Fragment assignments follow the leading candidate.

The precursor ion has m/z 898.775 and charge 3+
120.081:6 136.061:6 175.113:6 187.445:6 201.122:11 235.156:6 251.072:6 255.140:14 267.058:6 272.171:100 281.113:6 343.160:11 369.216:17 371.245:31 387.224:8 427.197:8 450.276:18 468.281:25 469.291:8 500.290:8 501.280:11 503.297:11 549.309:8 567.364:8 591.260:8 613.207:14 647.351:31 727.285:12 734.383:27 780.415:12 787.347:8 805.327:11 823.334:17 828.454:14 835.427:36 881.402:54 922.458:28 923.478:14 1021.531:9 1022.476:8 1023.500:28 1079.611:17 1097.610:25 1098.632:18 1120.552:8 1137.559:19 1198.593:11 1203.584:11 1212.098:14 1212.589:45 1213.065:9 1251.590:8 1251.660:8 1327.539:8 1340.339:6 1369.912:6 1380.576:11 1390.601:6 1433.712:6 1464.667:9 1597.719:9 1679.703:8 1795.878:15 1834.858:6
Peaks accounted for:
120.081: Imm-F
201.122: b2
272.171: y2
343.160: internal-VNE
369.216: b4-H2O
371.245: y3
387.224: b4
468.281: b5-H2O
500.290: y4
647.351: y5
734.383: y6
828.454: b8
835.427: y7
922.458: y8
1023.500: y9
1079.611: b11-H2O
1097.610: b11
1137.559: y10
1251.590: y11
1251.660: b13-H2O
1464.667: y14-H2O
1597.719: y15
Putative peptide: TVVSVVNEVAVDGSSNNTSTSFEVPR, 0.99
PTMs: none; Formula: C113H184N32O44; Monoisotopic mass: 2693.3144 Da; Cleavages seen: 14 of 25; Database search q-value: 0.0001

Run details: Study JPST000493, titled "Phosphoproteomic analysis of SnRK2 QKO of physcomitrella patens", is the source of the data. Protease used: trypsin. Analysis was carried out on TripleTOF 5600.